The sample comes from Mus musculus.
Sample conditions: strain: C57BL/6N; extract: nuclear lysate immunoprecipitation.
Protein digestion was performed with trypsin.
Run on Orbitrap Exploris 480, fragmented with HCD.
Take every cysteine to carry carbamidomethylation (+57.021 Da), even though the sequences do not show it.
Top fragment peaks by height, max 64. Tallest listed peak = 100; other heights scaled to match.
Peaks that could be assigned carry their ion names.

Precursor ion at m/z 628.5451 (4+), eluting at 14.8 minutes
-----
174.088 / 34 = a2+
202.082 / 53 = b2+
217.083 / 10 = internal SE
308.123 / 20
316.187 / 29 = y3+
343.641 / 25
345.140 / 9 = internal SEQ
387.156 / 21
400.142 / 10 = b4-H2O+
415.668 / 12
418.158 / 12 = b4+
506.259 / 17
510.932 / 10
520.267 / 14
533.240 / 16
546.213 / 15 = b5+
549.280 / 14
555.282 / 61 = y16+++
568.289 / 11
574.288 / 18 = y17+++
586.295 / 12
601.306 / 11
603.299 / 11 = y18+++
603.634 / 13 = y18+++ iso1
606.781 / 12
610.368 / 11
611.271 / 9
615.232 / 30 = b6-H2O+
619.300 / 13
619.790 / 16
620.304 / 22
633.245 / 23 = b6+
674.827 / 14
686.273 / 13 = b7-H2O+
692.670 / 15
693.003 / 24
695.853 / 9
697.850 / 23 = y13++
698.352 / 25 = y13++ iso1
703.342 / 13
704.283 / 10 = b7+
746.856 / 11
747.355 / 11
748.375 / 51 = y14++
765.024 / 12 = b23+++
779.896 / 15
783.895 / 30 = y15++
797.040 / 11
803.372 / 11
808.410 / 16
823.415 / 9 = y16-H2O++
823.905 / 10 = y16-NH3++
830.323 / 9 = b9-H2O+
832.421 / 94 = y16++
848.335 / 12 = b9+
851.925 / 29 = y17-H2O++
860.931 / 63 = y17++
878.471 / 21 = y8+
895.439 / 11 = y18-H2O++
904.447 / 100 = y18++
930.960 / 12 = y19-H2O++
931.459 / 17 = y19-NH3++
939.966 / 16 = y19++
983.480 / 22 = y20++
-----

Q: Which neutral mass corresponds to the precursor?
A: 2510.151 Da [(m/z − 1.00728) × 4].

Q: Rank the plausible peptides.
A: NSSEQSASGPATGGHHQPLHQSPLS (0.99)

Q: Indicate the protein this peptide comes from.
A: Prospero homeobox protein 1 (Prox1, P48437), residues 446 to 470.

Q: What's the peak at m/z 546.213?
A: The peak at m/z 546.213 belongs to b5+, i.e. the first 5 residues (NSSEQ), charge 1+.

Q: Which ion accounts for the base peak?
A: Peak at m/z 904.447, assigned y18++: the last 18 residues (SGPATGGHHQPLHQSPLS), charge 2+.

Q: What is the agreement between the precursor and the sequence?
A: By calculation the m/z is 628.5456, which means an error of -0.9 ppm.